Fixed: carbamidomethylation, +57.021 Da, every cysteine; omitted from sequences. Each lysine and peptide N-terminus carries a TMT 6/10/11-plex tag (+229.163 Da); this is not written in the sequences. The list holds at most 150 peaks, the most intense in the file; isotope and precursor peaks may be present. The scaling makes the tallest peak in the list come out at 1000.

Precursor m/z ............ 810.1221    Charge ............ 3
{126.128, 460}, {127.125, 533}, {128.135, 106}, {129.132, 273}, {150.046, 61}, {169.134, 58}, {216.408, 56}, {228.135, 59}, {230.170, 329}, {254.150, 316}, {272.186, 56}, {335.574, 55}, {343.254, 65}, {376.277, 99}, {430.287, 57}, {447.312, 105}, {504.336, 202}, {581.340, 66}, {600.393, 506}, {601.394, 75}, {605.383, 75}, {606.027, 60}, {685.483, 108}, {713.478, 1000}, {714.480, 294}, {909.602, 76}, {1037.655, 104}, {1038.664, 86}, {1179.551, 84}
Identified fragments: reporter ion 126.128 | reporter ion 127.125 | reporter ion 128.135 | reporter ion 129.132 | internal IN 228.135 | whole tag 230.170 | internal PVG 254.150 | b1 343.254 | y1 376.277 | b2 430.287 | y2 447.312 | y3 504.336 | b4 600.393 | b4 13C 601.394 | y4 605.383 | a5 685.483 | b5 713.478 | b5 13C 714.480 | b7 909.602 | b9 1037.655 | b9 13C 1038.664
Match: ISLGLPVGAVINCADNTGAK
Est. probability: 99%
PTMs: only the fixed ones | Chemical formula: C100[13C]8H184N26[15N]2O32S | Explained intensity: 91% | Backbone bonds with an ion: 10 of 19 | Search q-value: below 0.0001 | Protein: Large ribosomal subunit protein uL14 (rpl23, Q6PC14) | Taxon: Danio rerio | Observed mass: 2427.344 Da | Residues whose order the peaks leave open: L3-G4, P6-V7, G8-A9, V10-N16

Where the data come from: Organism: Danio rerio. Recorded for this sample: material: testis; time: 21 days exposure. Protease for the digest: trypsin. Instrument for these spectra: Q Exactive.